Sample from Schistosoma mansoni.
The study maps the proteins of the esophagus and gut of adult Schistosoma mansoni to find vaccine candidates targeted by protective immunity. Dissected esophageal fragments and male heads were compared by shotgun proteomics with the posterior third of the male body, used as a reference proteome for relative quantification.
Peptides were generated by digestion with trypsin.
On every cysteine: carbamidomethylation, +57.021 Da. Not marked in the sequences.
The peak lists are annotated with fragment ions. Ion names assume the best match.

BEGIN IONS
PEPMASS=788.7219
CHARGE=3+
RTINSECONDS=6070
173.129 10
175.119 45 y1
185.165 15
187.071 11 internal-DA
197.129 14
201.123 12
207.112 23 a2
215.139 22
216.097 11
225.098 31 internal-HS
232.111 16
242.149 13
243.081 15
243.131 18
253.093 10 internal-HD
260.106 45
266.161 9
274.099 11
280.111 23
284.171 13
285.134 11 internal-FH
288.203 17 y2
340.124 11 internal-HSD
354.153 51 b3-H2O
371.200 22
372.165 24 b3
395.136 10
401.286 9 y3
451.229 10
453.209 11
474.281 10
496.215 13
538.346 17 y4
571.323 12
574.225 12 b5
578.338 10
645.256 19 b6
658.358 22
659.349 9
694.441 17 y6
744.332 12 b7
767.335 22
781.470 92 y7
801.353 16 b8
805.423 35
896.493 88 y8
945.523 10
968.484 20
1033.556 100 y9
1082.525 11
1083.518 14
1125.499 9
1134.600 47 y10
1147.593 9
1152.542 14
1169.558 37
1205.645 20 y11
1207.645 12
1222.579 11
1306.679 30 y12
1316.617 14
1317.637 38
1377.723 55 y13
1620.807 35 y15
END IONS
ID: SFHSDAVGWATATHDSGVHLLR 99%
Precursor mass error: +1.3 ppm; Backbone bonds with an ion: 17 of 21; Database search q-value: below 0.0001; Measured neutral mass: 2363.144 Da
Probably mixed in: VCFSNYFSSISHK [z=2] - b2 260.106, y2 284.171, y3 371.200, y5 571.323, y7 805.423, y8 968.484, y9 1082.525, y10 1169.558